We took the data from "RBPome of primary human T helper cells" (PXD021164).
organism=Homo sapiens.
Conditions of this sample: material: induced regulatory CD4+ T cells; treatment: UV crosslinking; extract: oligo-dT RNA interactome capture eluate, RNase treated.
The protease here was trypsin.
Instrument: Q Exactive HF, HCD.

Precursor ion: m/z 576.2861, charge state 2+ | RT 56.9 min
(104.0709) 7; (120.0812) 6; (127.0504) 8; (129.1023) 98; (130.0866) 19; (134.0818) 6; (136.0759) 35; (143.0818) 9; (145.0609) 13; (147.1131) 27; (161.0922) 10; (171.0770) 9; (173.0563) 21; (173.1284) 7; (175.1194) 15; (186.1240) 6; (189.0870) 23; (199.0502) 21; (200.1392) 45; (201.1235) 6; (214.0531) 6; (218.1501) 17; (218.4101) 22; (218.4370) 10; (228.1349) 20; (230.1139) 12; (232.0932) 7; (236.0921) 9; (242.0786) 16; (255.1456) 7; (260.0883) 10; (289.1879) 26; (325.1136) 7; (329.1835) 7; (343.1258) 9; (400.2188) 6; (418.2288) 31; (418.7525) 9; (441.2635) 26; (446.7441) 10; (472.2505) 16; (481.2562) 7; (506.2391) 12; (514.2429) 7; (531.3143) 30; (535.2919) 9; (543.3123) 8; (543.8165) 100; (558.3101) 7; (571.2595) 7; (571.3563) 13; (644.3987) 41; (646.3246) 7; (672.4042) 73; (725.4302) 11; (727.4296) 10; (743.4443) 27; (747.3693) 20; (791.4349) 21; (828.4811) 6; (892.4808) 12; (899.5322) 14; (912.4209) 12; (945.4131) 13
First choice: DGSTM[+15.9949]LIEAAK
Confidence: confident
Other contenders: none in contention
Formula: C47H82N12O19S
Precursor mass error: +3.2 ppm
Intensity explained: 42%
Bond coverage: 9 of 10
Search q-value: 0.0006
Order not shown by the fragments: D1-G2
Fragment assignments: 129.1023 (y1-H2O), 200.1392 (y2-H2O), 644.3987 (y6), 418.2288 (y4), 531.3143 (y5), 147.1131 (y1), 289.1879 (y3), 791.4349 (y7), 173.0563 (b2), 130.0866 (y1-NH3), 218.1501 (y2), 242.0786 (b3-H2O), 145.0609 (a2), 892.4808 (y8), 446.7441 (y8 2+), 260.0883 (b3), 343.1258 (b4-H2O), 232.0932 (a3), 481.2562 (y9-H2O 2+), 828.4811 (y8-CH4SO), 400.2188 (y4-H2O), 201.1235 (y2-NH3)